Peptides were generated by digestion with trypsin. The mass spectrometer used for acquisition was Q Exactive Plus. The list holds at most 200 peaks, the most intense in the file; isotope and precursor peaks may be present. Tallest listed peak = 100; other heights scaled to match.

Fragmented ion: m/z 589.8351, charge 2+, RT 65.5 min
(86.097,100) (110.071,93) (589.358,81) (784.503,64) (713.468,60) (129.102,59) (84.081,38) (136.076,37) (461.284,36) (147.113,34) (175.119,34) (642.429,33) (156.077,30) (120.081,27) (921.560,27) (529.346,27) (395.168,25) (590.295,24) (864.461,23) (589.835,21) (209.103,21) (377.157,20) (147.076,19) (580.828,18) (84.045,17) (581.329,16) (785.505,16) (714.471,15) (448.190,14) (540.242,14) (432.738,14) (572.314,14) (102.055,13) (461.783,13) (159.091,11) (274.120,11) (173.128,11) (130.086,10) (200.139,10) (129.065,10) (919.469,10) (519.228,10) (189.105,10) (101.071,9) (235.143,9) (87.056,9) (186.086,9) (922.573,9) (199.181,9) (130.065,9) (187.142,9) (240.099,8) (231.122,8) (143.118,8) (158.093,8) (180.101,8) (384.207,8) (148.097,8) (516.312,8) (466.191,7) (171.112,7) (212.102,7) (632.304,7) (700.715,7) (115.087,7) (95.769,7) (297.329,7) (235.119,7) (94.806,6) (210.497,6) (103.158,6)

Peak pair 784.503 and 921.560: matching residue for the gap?
The difference is 137.057, which corresponds to histidine (H), residue mass 137.059.

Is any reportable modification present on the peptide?
No, none.

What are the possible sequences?
EQHAAIAALVR, 99%

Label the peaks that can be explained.
- 175.119: y1
- 529.346: y5
- 642.429: y6
- 713.468: y7
- 784.503: y8
- 921.560: y9
- 461.284: y9^2
- 395.168: b3
- 158.093: y1-17
- 240.099: b2-18
- 377.157: b3-18
- 448.190: b4-18
- 519.228: b5-18
- 102.055: a1
- 580.828: parent-18^2
- 589.835: parent^2
- 209.103: HA internal
- 84.045: imm(E-18)
- 86.097: imm(L/I)
- 101.071: imm(Q)
- 110.071: imm(H)
- 461.783: y9^2 M+1
- 581.329: parent-18^2 M+1
- 714.471: y7 M+1
- 785.505: y8 M+1

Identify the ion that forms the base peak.
m/z 86.097 corresponds to imm(L/I), i.e. the immonium ion of leucine or isoleucine.